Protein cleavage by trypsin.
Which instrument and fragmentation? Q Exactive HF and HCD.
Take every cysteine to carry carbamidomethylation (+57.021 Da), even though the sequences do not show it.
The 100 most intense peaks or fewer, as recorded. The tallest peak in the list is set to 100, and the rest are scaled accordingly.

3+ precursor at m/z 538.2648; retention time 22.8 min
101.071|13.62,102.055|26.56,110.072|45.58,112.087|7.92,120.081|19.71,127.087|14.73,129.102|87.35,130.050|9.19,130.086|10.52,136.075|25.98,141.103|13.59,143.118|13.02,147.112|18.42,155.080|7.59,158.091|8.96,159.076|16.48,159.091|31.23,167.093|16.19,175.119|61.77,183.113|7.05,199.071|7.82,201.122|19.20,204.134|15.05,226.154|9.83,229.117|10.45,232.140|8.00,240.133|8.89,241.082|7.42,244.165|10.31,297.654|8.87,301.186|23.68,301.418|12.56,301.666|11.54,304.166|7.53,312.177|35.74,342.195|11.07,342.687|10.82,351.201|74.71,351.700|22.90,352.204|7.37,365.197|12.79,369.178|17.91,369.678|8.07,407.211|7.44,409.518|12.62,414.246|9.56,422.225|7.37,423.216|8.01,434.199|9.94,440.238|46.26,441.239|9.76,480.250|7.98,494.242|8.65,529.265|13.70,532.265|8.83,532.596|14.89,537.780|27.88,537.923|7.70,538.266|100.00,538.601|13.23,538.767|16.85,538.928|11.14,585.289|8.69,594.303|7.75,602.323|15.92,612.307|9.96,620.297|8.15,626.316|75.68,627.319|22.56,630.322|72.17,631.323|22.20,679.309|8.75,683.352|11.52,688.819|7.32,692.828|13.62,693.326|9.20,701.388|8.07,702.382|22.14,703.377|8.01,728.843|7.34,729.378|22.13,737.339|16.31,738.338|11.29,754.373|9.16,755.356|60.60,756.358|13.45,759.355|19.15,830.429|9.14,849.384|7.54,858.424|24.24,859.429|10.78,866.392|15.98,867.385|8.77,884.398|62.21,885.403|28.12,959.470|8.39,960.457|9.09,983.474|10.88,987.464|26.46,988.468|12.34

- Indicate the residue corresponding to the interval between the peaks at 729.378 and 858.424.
  Delta = 129.046; match: glutamate (E) (residue mass 129.043).

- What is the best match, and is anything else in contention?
  RKESEVEEWQHR (confident)

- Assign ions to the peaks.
  101.07 immonium Q | 102.06 immonium E | 110.07 immonium H | 112.09 immonium R-17 | 158.09 y(1)-17 | 159.09 immonium W | 175.12 y(1) | 201.12 EV-28 internal | 229.12 EV internal | 312.18 y(2) | 365.20 b(6)^2 | 369.18 y(5)-18^2 | 369.68 y(5)-18^2 13C | 414.25 b(3) | 422.23 y(3)-18 | 423.22 y(3)-17 | 440.24 y(3) | 441.24 y(3) 13C | 494.24 b(8)^2 | 532.27 parent-18^3 | 532.60 parent-17^3 | 538.27 parent^3 | 538.60 parent^3 13C | 602.32 a(5) | 612.31 b(5)-18 | 626.32 y(4) | 627.32 y(4) 13C | 630.32 b(5) | 631.32 b(5) 13C | 701.39 a(6) | 728.84 y(11)^2 | 729.38 b(6) | 737.34 y(5)-18 | 738.34 y(5)-18 13C | 755.36 y(5) | 756.36 y(5) 13C | 858.42 b(7) | 859.43 b(7) 13C | 866.39 y(6)-18 | 867.39 y(6)-17 | 884.40 y(6) | 885.40 y(6) 13C | 983.47 y(7) | 987.46 b(8) | 988.47 b(8) 13C